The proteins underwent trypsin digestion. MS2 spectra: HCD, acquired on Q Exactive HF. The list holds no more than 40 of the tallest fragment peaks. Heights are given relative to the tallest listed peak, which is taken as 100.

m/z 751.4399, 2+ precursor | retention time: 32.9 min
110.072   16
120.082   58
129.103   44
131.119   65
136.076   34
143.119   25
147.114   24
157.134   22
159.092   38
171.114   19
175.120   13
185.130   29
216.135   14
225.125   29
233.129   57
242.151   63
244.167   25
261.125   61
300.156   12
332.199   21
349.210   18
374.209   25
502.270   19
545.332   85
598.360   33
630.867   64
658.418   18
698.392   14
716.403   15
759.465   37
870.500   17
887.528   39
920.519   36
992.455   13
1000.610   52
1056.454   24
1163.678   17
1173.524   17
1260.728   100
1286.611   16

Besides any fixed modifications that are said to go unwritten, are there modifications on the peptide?
No.

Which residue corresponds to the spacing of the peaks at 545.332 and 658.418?
The peaks are 113.086 apart, matching leucine or isoleucine (L/I) with residue mass 113.084.

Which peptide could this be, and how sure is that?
{"LQPYLQTLPVTTK": "99%"}

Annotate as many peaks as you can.
y1 147.114, y3 349.210, y5 545.332, y6 658.418, y7 759.465, y8 887.528, y9 1000.610, y10 1163.678, y11 1260.728, y11++ 630.867, b2 242.151, b4 502.270, y1-H2O 129.103, y8-NH3 870.500, b2-NH3 225.125, int PY-CO 233.129, int PY 261.125, int PYL 374.209, int PYLQTL 716.403, immonium Y 136.076

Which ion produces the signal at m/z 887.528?
At m/z 887.528 the ion is y8, which denotes the last 8 residues (QTLPVTTK), charge 1+.

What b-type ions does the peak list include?
b2 and b4.

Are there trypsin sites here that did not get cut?
There are none.

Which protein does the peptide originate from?
Bactericidal permeability-increasing protein (BPI, A0A3Q2KYS2), residues 213 to 225.